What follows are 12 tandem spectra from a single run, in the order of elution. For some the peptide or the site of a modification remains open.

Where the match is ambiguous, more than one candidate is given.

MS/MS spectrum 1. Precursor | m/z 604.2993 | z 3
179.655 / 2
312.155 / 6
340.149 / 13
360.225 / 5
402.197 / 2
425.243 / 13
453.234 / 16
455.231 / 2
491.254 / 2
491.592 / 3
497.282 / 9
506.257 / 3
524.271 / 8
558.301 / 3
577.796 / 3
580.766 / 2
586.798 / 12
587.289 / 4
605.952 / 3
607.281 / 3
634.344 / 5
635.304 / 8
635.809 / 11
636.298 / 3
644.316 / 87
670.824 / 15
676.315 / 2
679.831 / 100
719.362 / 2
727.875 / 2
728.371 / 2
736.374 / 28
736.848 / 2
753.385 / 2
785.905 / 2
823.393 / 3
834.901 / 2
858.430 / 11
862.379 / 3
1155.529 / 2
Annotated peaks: 360.225 y4, 497.282 y5, 634.344 y6, 858.430 y8, 586.798 y12++, 635.304 y13++, 670.824 y14++, 577.796 y12-H2O++, 340.149 b3-H2O, 453.234 b4-H2O, 524.271 b5-H2O, 580.766 b12-NH3++, 635.809 y13++ isotope
Possible identities:
- EEVLAN[Ammonia-loss]GGSLSHHHGVGK (prob. 40%)

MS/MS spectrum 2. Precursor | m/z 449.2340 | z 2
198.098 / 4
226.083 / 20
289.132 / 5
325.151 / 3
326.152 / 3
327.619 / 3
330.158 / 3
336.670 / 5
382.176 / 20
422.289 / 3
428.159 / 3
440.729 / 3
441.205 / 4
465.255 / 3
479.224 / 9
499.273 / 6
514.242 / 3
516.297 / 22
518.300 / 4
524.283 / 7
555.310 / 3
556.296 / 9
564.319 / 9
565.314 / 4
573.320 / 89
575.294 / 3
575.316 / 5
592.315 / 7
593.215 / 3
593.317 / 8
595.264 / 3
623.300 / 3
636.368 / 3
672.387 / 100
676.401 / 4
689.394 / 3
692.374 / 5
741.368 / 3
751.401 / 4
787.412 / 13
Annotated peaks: 516.297 y4, 573.320 y5, 672.387 y6, 226.083 b2, 325.151 b3, 382.176 b4, 479.224 b5, 592.315 b6, 289.132 y2-NH3, 499.273 y4-NH3, 556.296 y5-NH3, 751.401 y7-H2O, 564.319 a6, 440.729 precursor-NH3++
Possible identities:
- QD[Dehydrated]VGPIMR (prob. 70%)

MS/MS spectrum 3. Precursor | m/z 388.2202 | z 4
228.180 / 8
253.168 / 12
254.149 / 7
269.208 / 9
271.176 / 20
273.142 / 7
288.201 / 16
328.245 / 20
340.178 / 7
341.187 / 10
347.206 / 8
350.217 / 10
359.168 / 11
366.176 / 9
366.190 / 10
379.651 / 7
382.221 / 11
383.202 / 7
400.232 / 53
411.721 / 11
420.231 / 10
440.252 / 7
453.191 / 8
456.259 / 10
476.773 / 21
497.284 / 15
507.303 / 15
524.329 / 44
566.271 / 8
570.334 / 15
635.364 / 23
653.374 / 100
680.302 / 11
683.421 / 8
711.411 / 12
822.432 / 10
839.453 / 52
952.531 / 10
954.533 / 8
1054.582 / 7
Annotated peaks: 288.201 y2, 524.329 y4, 653.374 y5, 839.453 y6, 420.231 y6++, 952.531 y7, 476.773 y7++, 400.232 b3, 497.284 b4, 711.411 b6, 271.176 y2-NH3, 507.303 y4-NH3, 635.364 y5-H2O, 822.432 y6-NH3, 411.721 y6-NH3++, 382.221 b3-H2O, 383.202 b3-NH3, 347.206 b6-H2O++, 440.252 b7-H2O++, 683.421 a6, 350.217 int HVL, 366.176 int EHV, 453.191 int WEH, 566.271 int LWEH
Possible identities:
- RKDPTLWEHVLR (prob. 75%)

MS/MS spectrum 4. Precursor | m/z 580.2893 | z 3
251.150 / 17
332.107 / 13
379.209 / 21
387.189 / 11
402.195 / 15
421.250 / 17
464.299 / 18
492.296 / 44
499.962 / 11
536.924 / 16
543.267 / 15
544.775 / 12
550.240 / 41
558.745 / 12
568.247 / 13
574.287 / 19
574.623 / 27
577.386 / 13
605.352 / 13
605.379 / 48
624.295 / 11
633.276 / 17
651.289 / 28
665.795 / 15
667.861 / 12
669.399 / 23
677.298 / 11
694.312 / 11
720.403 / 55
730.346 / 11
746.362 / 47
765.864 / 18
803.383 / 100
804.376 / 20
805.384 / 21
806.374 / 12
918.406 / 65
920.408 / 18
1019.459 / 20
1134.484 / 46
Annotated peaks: 550.240 y4, 633.276 y5, 746.362 y6, 803.383 y7, 402.195 y7++, 918.406 y8, 1019.459 y9, 1134.484 y10, 624.295 y11++, 251.150 b2, 421.250 b4, 492.296 b5, 605.379 b6, 720.403 b7, 558.745 y10-H2O++, 651.289 y12-NH3++, 804.376 y15-H2O++, 730.346 b14-H2O++, 464.299 a5, 577.386 a6, 574.287 precursor-H2O+++, 332.107 int DTD, 379.209 int HGLA, 387.189 int TDGL, 574.623 precursor-H2O+++ isotope
Possible identities:
- LHGLAIDTDGLT[Dehydrated]C[Carbamidomethyl]QSR (prob. 85%)

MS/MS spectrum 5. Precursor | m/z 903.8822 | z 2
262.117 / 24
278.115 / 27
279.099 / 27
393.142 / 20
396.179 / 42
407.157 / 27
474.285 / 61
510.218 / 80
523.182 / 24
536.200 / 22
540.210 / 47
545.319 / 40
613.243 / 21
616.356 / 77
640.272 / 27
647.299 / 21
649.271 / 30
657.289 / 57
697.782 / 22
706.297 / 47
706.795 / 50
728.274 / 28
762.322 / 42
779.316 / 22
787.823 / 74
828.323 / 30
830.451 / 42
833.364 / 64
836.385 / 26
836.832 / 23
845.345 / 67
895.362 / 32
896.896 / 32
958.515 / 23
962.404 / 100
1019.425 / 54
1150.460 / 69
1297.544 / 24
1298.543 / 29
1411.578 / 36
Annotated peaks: 396.179 y3, 510.218 y4, 657.289 y5, 845.345 y7, 647.299 b6, 762.322 b7, 833.364 b8, 962.404 b9, 1019.425 b10, 1150.460 b11, 1297.544 b12, 649.271 b12++, 1411.578 b13, 706.297 b13++, 787.823 b14++, 640.272 y5-NH3, 828.323 y7-NH3, 697.782 b13-NH3++, 779.316 b14-NH3++, 836.832 b15-NH3++, 895.362 precursor-NH3++, 262.117 int FN, 278.115 int NY, 279.099 int YD, 393.142 int NYD, 540.210 int FNYD, 706.795 b13++ isotope, 1298.543 b12 isotope
Possible identities:
- STNTKDDAEGMFNYDV (prob. 99%)

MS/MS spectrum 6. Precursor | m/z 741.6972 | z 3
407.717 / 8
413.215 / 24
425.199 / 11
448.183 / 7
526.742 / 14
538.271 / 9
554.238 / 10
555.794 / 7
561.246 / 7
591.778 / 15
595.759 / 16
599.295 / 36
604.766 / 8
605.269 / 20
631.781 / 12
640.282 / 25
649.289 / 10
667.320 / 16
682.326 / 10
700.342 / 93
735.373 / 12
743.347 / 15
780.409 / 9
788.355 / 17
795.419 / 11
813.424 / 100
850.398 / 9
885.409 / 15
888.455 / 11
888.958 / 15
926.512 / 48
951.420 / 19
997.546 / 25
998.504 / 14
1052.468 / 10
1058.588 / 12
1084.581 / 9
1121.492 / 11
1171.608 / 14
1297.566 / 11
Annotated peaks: none
Possible identities: none found

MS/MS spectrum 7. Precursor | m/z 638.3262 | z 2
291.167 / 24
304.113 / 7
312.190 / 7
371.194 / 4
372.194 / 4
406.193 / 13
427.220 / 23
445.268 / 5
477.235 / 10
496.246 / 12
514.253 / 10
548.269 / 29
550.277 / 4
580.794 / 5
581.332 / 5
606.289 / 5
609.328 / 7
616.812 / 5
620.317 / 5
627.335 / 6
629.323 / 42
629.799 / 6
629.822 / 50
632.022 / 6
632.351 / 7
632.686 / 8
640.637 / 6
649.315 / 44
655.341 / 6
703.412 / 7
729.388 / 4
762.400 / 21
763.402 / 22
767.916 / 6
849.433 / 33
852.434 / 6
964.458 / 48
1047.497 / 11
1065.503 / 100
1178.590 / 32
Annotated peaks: 291.167 y3, 406.193 y4, 477.235 y5, 548.269 y6, 649.315 y7, 762.400 y8, 849.433 y9, 964.458 y10, 1065.503 y11, 1178.590 y12, 312.190 b3, 427.220 b4, 514.253 b5, 627.335 b6, 1047.497 y11-H2O, 580.794 y12-H2O++, 609.328 b6-H2O, 629.323 precursor-H2O++, 304.113 int TDS, 629.822 precursor-H2O++ isotope
Possible identities:
- PLTDSLTAADGSK (prob. 99%)

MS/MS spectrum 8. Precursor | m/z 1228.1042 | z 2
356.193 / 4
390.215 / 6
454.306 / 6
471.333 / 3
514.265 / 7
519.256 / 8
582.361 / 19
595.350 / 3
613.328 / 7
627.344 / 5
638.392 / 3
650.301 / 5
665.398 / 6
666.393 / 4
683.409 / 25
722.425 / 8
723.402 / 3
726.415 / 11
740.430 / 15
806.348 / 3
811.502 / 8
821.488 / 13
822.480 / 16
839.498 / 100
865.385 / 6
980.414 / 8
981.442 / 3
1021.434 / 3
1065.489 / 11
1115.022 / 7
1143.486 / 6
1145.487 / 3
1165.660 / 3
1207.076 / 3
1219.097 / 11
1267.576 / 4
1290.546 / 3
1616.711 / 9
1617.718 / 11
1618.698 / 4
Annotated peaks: none
Possible identities: no peptide assigned

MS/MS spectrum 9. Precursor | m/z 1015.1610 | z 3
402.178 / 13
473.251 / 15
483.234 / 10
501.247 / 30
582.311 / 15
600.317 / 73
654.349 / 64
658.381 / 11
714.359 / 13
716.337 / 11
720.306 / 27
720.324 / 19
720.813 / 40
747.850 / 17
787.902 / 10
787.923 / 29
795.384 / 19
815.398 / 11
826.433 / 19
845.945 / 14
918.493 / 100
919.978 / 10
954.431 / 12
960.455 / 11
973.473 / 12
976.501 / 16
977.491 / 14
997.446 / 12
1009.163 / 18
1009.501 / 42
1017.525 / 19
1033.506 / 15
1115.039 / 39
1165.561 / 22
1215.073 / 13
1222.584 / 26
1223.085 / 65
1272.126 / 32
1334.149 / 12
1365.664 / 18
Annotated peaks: 654.349 y12++, 787.923 y15++, 1033.506 y19++, 1115.039 y20++, 1165.561 y21++, 1222.584 y22++, 1272.126 y23++, 501.247 b5, 600.317 b6, 714.359 b7, 815.398 b8, 483.234 b5-H2O, 582.311 b6-H2O, 960.455 b9-H2O, 473.251 a5, 1009.163 precursor-H2O+++, 1009.501 precursor-NH3+++, 1223.085 y22++ isotope
Possible identities:
- AGSVWVNTYDNFDPVAPFGGFK[Carbamidomethyl]QSGLGR (prob. 30%)

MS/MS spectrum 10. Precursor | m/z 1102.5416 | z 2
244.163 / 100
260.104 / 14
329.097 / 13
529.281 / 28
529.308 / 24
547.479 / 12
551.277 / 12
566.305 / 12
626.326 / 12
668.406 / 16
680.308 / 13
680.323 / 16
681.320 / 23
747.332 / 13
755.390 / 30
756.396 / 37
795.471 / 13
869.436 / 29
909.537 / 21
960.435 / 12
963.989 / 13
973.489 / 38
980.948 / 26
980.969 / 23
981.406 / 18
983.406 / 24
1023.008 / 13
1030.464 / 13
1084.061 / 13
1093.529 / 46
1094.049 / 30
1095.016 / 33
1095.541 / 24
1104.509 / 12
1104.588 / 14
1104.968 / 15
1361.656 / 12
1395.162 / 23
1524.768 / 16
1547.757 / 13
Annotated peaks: none
Possible identities: unidentified

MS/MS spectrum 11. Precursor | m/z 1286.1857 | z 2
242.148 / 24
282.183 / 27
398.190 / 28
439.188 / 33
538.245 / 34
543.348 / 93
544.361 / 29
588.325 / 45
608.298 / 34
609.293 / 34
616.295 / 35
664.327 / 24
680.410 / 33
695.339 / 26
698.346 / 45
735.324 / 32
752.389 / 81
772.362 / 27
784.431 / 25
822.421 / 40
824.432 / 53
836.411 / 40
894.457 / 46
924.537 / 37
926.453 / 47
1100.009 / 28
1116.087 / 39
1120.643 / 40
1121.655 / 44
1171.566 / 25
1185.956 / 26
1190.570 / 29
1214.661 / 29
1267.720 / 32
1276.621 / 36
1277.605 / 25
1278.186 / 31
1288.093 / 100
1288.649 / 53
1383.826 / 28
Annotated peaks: 698.346 b6, 926.453 b8, 1190.570 b10
Possible identities:
- VQIDNQLDYTMFPVVLHPIISK picked at isotope +1 (prob. 15%)
- QM[Oxidation]LAKSLLRPHYTSTLVNSHMK (prob. 15%)
More than one peptide fits the precursor and some of the fragments.

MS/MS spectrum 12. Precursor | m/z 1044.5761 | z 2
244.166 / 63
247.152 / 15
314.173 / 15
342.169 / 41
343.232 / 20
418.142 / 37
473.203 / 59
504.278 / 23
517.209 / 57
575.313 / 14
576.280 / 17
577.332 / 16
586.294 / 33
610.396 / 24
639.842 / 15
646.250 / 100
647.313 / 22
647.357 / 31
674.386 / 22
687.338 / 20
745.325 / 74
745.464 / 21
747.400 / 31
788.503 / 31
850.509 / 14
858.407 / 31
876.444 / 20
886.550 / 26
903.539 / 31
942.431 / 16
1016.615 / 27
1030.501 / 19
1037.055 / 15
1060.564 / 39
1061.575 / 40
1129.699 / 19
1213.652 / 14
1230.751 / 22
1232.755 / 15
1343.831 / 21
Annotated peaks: 244.166 y2, 343.232 y3, 788.503 y6, 903.539 y7, 1016.615 y8, 1129.699 y9, 1230.751 y10, 1343.831 y11, 850.509 y14++, 517.209 b4, 646.250 b5, 745.325 b6, 858.407 b7, 942.431 b8-NH3, 418.142 int C[Carbamidomethyl]QE
Possible identities:
- DIC[Carbamidomethyl]QEVLTLLDK[Carbamidomethyl]FLVPK (prob. 70%)

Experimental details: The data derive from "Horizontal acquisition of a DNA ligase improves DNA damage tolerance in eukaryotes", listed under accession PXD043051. Sample organism: Adineta vaga. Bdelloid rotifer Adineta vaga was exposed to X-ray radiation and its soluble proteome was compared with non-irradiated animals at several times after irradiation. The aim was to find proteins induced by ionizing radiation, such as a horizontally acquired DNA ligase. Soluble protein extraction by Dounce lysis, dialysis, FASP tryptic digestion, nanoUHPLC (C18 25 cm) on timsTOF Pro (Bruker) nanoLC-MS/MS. The sample: material: whole animal soluble protein extract. Peptides were generated by digestion with trypsin. Instrument | timsTOF Pro.